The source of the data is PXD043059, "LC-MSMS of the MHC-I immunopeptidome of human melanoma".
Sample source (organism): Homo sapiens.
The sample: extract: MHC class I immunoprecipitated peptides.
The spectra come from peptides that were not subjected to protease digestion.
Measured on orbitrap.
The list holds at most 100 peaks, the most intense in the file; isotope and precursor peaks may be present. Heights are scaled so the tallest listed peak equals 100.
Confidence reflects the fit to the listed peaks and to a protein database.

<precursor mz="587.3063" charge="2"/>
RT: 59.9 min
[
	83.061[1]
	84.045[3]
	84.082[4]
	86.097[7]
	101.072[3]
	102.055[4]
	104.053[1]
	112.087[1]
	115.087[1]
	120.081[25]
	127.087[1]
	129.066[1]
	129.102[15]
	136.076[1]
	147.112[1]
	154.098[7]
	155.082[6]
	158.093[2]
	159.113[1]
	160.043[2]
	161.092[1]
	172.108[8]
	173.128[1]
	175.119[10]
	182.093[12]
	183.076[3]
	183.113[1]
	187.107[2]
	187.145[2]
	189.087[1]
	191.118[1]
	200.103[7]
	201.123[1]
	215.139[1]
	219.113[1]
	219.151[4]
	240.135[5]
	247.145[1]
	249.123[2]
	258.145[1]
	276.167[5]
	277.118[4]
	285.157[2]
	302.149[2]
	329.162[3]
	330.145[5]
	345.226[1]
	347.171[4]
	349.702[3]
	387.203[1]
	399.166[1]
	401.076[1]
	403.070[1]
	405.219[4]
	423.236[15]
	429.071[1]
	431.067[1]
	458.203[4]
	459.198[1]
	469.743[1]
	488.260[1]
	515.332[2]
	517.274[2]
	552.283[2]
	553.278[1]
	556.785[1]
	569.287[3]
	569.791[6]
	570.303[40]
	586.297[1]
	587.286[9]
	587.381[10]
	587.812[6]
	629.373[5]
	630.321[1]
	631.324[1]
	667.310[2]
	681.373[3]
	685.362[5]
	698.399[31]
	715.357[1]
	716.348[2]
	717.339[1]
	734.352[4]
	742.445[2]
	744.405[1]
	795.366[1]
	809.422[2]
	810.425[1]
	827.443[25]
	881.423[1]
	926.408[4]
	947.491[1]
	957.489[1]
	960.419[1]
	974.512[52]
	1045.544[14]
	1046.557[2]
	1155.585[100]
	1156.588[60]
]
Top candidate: QAFEKFFTR
Chance of being right: 99%
PTMs: none; Molecular formula: C56H80N14O14; Error: +0.2 ppm; Explained intensity: 50%; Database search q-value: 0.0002; From protein: DNA helicase MCM8 (MCM8, Q9UJA3); Protein positions: 97-105; Species: Homo sapiens; Order taken from the database: none
Annotated peaks: y7 (974.512); y4 (570.303); y5 (698.399); imm(F) (120.081); y6 (827.443); y3 (423.236); y8 (1045.544); b2-H2O (182.093); y1 (175.119); a2 (172.108); b2 (200.103); int(EK-H2O) (240.135); b3-NH3 (330.145); y2 (276.167); b6-NH3 (734.352); int(FE) (277.118); b4-H2O (458.203); imm(E) (102.055); imm(K-NH3) (84.082); b3 (347.171); imm(E-H2O) (84.045); y5++ (349.702); a1 (101.072); b2-NH3 (183.076); b3-H2O (329.162); y5-NH3 (681.373); int(FEKF) (552.283); int(FT) (249.123); y1-NH3 (158.093); y7-NH3 (957.489); int(AF-CO) (191.118); imm(R-NH3) (112.087); int(AF) (219.113); b7-NH3 (881.423); int(EK) (258.145); y4-NH3 (553.278)